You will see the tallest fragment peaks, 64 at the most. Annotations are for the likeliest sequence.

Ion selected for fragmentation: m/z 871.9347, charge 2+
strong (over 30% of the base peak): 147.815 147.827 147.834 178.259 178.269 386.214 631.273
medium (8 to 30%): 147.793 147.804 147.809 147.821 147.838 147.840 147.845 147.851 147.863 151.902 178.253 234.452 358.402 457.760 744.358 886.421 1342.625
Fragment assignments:
* 386.214 = y4
* 886.421 = y8
* 631.273 = b5
* 744.358 = b6
First choice: [+42.0106]-AELQM[+15.9949]LLEEEIPGGR
Certainty: 0.90
Modified residues: acetylation on the N-terminus and oxidation on M5
Molecular formula: C74H123N19O27S
Theoretical neutral mass: 1741.8557 Da
Precursor mass error: -0.5 ppm
Explained intensity: 16%
Cleavages seen: 4 of 14

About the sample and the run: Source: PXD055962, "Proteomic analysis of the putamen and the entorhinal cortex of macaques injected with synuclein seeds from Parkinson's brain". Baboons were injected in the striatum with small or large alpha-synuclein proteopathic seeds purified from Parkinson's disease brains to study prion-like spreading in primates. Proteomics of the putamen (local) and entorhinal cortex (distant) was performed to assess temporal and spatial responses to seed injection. Sample conditions: organism: Papio (baboon). The protein sample was treated with trypsin for digestion. Instrument: Orbitrap Fusion Lumos (fragmentation by HCD).